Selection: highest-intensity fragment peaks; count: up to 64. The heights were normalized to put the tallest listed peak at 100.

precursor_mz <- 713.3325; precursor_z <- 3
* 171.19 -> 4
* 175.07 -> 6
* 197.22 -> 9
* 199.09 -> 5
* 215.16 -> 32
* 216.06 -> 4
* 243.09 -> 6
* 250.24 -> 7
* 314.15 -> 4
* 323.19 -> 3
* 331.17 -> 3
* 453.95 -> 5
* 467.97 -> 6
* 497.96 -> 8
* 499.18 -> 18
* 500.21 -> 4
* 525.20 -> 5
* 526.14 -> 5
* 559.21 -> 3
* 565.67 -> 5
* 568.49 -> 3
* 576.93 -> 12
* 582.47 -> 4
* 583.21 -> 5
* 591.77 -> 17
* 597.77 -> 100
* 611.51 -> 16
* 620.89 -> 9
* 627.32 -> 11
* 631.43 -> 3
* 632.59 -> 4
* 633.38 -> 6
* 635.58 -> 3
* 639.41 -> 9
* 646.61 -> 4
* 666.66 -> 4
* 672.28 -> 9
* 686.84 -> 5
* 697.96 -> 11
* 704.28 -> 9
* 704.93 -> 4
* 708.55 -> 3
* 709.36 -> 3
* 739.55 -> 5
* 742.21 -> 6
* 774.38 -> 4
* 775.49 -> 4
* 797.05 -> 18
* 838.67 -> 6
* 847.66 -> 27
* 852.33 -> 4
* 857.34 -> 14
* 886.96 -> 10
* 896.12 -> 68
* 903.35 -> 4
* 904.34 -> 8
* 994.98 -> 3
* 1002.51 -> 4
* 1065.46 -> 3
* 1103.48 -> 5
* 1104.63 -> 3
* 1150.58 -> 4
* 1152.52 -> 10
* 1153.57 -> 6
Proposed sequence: ELPTDM(cam)ELSAHDDGAPAGVR - low; or ELPTD(cam)MELSAHDDGAPAGVR - very low; or (cam)-ELPTDMELSAHDDGAPAGVR - very low
Too few site-determining ions to place the modification firmly.
Assigned peaks (top candidate):
175.07 y1
215.16 a2
243.09 b2
250.24 y5++
331.17 y3
499.18 y5
500.21 y5 13C
576.93 y12++
627.32 y7
633.38 y13++
697.96 y14++
857.34 y9
904.34 b17++
1065.46 y11
1152.52 y12
1153.57 y12 13C

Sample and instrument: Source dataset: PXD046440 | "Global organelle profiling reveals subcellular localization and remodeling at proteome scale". Species listed for the study: Homo sapiens and Human coronavirus OC43. Experimental condition: strain: HEK293; material: cells. Digestion of the proteins employed trypsin. Instrument: Orbitrap Fusion Lumos (fragmentation by HCD). Low-resolution MS/MS; allow 0.5 m/z on fragment masses.